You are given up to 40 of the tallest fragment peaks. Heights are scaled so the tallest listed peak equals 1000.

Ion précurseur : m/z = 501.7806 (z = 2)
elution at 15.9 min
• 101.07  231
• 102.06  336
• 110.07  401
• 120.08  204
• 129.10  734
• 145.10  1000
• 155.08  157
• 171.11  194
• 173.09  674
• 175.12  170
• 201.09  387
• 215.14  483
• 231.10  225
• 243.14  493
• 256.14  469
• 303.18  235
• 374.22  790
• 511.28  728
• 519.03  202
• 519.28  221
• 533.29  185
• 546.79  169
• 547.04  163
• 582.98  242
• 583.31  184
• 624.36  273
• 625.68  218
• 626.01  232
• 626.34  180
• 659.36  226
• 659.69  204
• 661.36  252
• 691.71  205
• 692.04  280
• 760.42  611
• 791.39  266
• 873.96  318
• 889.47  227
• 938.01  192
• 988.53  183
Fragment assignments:
- 101.07: immonium Q
- 102.06: immonium E
- 129.10: y1-H2O
- 215.14: a2
- 243.14: b2
- 533.29: y5
- 661.36: y6
- 760.42: y7
- 889.47: y8
Likeliest peptide: LEVQELSGK
Assignment confidence: almost certain, 99%
Close rivals: none in contention
Molecular formula: C43H75N11O16 | Error: +7.3 ppm | Matched intensity: 27% | Cleavages seen: 4 of 8 | Protein's organism: Acididesulfobacillus acetoxydans | Order taken from the database: E5-K9
Probable co-eluting peptide: TAEEPTKGELRDGKGYFLHAGAR [z=5] - b2 173.09, y1 175.12, y3 303.18, y4 374.22, y5 511.28, y6 624.36

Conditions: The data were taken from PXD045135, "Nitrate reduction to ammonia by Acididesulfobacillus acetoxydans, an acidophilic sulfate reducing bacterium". Species: Acididesulfobacillus acetoxydans. The digest was prepared with trypsin. Peptides were fragmented with HCD and the spectra were recorded on Orbitrap Exploris 480.